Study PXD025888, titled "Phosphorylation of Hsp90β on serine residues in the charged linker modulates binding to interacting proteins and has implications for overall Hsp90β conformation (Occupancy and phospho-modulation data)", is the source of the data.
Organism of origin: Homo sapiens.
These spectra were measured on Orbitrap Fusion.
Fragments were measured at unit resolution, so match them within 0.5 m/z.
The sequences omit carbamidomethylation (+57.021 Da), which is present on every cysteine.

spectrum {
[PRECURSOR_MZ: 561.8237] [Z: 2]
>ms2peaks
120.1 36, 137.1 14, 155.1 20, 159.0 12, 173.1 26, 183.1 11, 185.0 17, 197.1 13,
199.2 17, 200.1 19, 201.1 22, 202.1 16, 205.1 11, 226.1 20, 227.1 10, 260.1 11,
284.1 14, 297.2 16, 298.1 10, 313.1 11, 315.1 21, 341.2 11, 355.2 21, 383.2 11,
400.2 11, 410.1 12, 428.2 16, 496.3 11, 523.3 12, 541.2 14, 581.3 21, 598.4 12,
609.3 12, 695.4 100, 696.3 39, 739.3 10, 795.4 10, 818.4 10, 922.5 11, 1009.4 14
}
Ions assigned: 695.4 = y6 | 696.3 = y6 isotope | 173.1 = a2 | 201.1 = b2 | 581.3 = y5-NH3 | 315.1 = b3 | 355.2 = y3 | 155.1 = y1 | 428.2 = b4 | 297.2 = b3-H2O | 541.2 = y4 | 1009.4 = y9 | 137.1 = y1-H2O | 410.1 = b4-H2O | 523.3 = y4-H2O | 159.0 = imm W | 598.4 = y5 | 922.5 = y8 | 400.2 = a4 | 183.1 = b2-H2O
Call: LSNLPGWSLK[+8.0142]
Assignment confidence: 99%
PTMs: a heavy SILAC label on K10; Molecular formula: C46[13C]6H83N11[15N]2O14; Bonds covered: 8 of 9; Protein: Integrator complex subunit 9 (INTS9, Q9NV88); Position in protein: 49-58; Species: Homo sapiens; Order not shown by the fragments: S8-L9